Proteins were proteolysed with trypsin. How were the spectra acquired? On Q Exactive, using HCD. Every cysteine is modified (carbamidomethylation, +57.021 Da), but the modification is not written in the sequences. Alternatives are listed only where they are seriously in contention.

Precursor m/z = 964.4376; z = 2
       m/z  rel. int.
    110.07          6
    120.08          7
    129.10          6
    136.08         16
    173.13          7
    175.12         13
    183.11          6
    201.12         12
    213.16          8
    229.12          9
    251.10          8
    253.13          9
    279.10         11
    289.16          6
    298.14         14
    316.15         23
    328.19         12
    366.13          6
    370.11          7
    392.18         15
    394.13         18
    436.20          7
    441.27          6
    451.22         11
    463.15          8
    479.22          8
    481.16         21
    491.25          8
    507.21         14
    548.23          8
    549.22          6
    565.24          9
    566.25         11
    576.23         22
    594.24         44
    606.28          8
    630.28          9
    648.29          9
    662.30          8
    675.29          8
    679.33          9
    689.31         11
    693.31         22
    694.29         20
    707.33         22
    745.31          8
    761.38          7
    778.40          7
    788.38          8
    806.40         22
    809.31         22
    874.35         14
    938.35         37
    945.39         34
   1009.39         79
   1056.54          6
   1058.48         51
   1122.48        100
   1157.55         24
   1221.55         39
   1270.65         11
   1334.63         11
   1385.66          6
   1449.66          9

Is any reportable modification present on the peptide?
Yes, report oxidation on M14.

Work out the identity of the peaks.
136.08: Y immonium, 173.13: a2, 175.12: y1, 183.11: b2-H2O, 201.12: b2, 213.16: int LV, 229.12: int DL, 251.10: int DY-CO, 279.10: int DY, 289.16: y2, 298.14: b3-H2O, 316.15: b3, 328.19: int DLV, 366.13: int SDY, 392.18: int YDL, 394.13: int DYD, 436.20: y3, 441.27: int DLVL, 451.22: a4, 479.22: b4, 481.16: int SDYD, 491.25: int YDLV, 507.21: int DYDL, 565.24: y4, 566.25: a5, 576.23: b5-H2O, 594.24: b5, 630.28: y5-CH4SO, 679.33: a6, 689.31: b6-H2O, 694.29: y5, 707.33: b6, 745.31: y6-CH4SO, 778.40: a7, 788.38: b7-H2O, 806.40: b7, 809.31: y6, 938.35: y7, 945.39: y8-CH4SO, 1009.39: y8, 1058.48: y9-CH4SO, 1122.48: y9, 1157.55: y10-CH4SO, 1221.55: y10, 1334.63: y11, 1385.66: y12-CH4SO, 1449.66: y12

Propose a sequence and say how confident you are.
LSDYDLVLAEDEEM[+15.9949]NR
Match confidence: 0.99

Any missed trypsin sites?
No site was missed.

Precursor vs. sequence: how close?
The computed m/z is 964.4331; the error is therefore +4.6 ppm.